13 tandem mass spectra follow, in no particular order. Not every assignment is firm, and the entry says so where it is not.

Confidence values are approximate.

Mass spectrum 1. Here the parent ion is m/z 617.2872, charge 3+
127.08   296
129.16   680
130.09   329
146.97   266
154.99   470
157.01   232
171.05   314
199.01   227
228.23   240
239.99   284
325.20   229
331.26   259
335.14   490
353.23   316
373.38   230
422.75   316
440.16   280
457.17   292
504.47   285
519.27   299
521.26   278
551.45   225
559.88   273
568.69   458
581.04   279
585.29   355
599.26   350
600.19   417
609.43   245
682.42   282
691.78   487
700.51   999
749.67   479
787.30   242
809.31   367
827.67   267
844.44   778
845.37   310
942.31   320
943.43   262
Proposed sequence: PGPTPSGTNVGSSGRS(+79.97)PSK
Estimated confidence: likely, 80%
Runners-up: PGPTPSGTNVGSS(+79.97)GRSPSK (unlikely, 5%); PGPTPSGTNVGS(+79.97)SGRSPSK (unlikely, 5%)
Explained peaks (best match): 127.08: a2; 129.16: y1-H2O; 146.97: y1; 154.99: b2; 325.20: a4; 331.26: y3; 335.14: b4-H2O; 353.23: b4; 422.75: y9-H3PO4²⁺; 519.27: b6-H2O; 521.26: y10²⁺; 599.26: b14²⁺; 700.51: y15-H3PO4²⁺ or y14²⁺; 749.67: y15²⁺; 787.30: y8-H3PO4; 809.31: b9 or b17²⁺; 942.31: y9

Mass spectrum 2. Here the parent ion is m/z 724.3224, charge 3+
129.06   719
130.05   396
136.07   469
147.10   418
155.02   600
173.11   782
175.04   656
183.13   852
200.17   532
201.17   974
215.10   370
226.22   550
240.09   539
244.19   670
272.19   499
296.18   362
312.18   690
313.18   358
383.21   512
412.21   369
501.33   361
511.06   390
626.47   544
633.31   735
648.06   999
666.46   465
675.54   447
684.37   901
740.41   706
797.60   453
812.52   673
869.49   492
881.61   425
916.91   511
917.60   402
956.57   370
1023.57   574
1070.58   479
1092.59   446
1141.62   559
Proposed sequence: unknown

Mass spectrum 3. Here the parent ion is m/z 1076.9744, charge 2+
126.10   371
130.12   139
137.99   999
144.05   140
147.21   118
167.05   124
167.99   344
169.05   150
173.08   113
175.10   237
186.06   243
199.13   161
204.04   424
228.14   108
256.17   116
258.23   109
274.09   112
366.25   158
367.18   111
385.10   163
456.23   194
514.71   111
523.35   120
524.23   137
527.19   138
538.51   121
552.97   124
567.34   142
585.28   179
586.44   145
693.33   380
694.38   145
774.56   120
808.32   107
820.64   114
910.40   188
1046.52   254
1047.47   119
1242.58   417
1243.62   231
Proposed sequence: unknown

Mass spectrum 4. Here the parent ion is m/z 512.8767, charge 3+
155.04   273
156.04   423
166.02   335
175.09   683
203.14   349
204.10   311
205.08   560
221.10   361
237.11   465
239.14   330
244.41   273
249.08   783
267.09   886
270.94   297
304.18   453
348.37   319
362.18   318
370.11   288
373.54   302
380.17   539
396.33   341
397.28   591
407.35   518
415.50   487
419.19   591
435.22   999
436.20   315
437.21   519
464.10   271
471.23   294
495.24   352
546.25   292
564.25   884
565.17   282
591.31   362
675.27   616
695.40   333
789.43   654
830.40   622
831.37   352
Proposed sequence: EHLGPGS(+79.97)SQEMER
Estimated confidence: likely, 70%
Runners-up: EHLGPGSS(+79.97)QEMER (unlikely, 30%)
Explained peaks (best match): 175.09: y1; 239.14: a2; 249.08: b2-H2O; 267.09: b2; 304.18: y2; 362.18: b3-H2O; 380.17: b3; 419.19: b4-H2O; 435.22: y3; 436.20: y3 M+1; 437.21: b4; 546.25: y4-H2O; 564.25: y4; 565.17: y4 M+1; 591.31: b6

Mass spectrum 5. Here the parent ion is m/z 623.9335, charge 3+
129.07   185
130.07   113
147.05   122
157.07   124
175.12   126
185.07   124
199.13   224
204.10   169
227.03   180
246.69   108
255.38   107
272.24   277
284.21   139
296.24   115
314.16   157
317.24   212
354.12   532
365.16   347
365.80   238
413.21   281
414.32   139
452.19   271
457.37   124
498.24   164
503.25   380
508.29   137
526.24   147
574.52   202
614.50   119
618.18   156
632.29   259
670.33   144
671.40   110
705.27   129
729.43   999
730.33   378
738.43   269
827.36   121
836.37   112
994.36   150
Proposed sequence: GRGT(+79.97)PSSSDSEPEGELGK
Estimated confidence: probable, 95%
Explained peaks: 129.07: y1-H2O; 147.05: y1; 204.10: y2; 227.03: b4²⁺; 317.24: y3; 354.12: b4-H3PO4; 365.16: y7²⁺; 452.19: b4; 503.25: y5; 574.52: y11²⁺; 632.29: y6; 705.27: b7-H2O; 729.43: y7; 730.33: y7 M+1; 827.36: b9-H3PO4; 994.36: b10-H2O

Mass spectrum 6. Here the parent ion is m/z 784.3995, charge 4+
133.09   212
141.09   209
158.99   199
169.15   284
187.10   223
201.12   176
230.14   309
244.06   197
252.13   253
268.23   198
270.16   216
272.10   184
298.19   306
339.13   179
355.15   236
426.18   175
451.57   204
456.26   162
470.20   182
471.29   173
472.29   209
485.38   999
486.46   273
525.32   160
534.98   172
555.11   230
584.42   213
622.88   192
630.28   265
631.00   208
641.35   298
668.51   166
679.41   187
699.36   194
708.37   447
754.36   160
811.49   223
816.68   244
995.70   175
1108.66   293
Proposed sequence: no peptide assigned

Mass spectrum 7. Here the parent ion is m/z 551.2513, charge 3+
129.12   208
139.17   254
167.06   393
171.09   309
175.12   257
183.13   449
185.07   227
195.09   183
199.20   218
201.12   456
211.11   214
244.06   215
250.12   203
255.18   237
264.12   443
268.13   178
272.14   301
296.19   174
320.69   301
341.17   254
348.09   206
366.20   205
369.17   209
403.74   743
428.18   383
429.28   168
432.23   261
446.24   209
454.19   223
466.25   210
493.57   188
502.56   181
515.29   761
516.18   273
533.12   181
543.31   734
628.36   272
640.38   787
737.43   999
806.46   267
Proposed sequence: unidentified

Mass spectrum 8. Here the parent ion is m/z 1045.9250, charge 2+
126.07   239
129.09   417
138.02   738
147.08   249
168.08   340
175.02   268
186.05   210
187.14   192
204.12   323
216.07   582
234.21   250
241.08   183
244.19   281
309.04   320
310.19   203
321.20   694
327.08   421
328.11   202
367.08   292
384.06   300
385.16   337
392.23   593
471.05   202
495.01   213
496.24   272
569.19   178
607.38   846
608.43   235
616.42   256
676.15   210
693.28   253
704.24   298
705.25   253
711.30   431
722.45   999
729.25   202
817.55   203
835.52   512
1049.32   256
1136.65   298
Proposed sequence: ESQES(+79.97)ADQSDVIDSQASSK
Estimated confidence: likely, 75%
Runners-up: ES(+79.97)QESADQSDVIDSQASSK (unlikely, 15%); ESQESADQS(+79.97)DVIDSQASSK (unlikely, 10%)
Explained peaks (best match): 129.09: y1-H2O; 147.08: y1; 234.21: y2; 321.20: y3; 392.23: y4; 569.19: y11²⁺; 607.38: y6; 608.43: y6 M+1; 722.45: y7; 729.25: b7-H3PO4; 817.55: y8-H2O; 835.52: y8; 1136.65: y11

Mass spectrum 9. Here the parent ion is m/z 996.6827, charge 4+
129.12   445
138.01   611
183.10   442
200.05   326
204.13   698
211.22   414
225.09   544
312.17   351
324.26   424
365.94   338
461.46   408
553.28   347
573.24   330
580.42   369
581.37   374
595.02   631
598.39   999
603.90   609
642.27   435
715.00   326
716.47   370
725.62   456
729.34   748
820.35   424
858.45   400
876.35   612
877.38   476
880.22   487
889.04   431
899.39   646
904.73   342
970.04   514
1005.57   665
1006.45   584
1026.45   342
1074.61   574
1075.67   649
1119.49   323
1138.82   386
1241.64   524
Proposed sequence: no peptide assigned

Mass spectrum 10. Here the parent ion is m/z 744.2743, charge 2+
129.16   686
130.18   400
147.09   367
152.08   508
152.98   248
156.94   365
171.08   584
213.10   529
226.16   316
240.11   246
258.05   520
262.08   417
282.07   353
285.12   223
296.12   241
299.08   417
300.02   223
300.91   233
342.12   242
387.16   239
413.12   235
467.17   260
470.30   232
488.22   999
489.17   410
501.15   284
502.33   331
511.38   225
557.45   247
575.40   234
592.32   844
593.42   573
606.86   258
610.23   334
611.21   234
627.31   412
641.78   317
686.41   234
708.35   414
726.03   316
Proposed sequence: unknown

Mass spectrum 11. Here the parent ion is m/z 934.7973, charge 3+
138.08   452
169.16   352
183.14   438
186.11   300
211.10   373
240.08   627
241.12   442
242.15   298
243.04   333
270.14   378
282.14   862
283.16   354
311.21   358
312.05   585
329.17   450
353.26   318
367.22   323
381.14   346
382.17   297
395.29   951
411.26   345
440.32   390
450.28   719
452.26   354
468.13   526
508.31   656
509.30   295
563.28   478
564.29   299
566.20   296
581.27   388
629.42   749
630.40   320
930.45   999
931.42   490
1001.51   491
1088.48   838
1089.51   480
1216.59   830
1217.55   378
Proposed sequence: unassigned

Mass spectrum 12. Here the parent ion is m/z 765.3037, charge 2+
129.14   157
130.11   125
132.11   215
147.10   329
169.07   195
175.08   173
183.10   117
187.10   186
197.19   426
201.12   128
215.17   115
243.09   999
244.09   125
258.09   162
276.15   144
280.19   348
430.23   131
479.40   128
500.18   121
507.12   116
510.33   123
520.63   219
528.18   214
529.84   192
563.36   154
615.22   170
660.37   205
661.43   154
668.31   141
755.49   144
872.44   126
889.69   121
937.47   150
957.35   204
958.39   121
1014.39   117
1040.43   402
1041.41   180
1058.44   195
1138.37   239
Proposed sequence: SSESHSAS(+79.97)SDTIEL
Estimated confidence: possible, 45%
Runners-up: SSESHSASS(+79.97)DTIEL (unlikely, 30%); SSESHS(+79.97)ASSDTIEL (unlikely, 15%)
Explained peaks (best match): 132.11: y1; 147.10: a2; 175.08: b2; 243.09: y2-H2O; 276.15: a3; 479.40: b10-H3PO4²⁺; 500.18: a5; 510.33: b5-H2O; 528.18: b5; 529.84: b11-H3PO4²⁺; 615.22: b6; 668.31: b7-H2O; 755.49: b8-H3PO4; 957.35: b10-H3PO4; 958.39: b10-H3PO4 M+1; 1058.44: b11-H3PO4; 1138.37: b11-H2O

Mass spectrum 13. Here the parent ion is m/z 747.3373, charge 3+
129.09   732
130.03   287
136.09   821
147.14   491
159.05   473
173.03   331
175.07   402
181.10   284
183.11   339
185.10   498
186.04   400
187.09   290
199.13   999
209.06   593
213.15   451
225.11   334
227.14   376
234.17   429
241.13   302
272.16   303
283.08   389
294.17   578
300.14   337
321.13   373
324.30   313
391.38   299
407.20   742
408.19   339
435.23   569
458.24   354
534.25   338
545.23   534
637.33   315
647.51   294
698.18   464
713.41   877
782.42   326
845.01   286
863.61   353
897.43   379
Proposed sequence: unassigned

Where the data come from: Material from Mus musculus was analysed. The data come from Orbitrap Fusion Lumos. MS2 resolution: low (0.5 m/z tolerance).